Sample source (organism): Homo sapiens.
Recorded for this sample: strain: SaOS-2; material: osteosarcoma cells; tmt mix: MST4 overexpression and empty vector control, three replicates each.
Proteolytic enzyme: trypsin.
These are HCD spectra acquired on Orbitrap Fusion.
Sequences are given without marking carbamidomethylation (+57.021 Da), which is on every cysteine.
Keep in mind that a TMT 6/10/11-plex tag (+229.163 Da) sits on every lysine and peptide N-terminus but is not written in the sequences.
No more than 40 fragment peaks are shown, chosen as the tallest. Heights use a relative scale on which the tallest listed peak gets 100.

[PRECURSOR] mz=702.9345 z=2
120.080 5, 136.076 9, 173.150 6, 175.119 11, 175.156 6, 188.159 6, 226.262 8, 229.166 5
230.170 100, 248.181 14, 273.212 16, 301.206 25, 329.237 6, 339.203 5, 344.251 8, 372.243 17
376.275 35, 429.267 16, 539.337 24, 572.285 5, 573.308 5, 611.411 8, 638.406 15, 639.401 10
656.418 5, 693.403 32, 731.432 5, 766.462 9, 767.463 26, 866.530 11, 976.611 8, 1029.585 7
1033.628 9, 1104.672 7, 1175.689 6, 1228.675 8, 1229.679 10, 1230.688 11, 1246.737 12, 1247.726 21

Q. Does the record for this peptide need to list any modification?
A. No modifications to list.

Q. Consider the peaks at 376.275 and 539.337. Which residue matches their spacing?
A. The spacing of 163.062 matches tyrosine (Y), whose residue mass is 163.063.

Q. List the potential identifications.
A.
* AAGPLQVYK	99%

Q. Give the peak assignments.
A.
m/z 376.28: y1
m/z 539.34: y2
m/z 638.41: y3
m/z 766.46: y4
m/z 976.61: y6
m/z 1033.63: y7
m/z 1104.67: y8
m/z 301.21: b1
m/z 372.24: b2
m/z 429.27: b3
m/z 639.40: b5
m/z 767.46: b6
m/z 866.53: b7
m/z 1029.59: b8
m/z 273.21: a1
m/z 344.25: a2
m/z 611.41: a5
m/z 339.20: internal-PLQ
m/z 136.08: imm. Y
m/z 230.17: cleaved tag

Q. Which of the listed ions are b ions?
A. b1, b2, b3, b5, b6, b7 and b8.

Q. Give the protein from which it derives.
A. Peroxisomal targeting signal 2 receptor (PEX7, O00628), residues 100 to 108.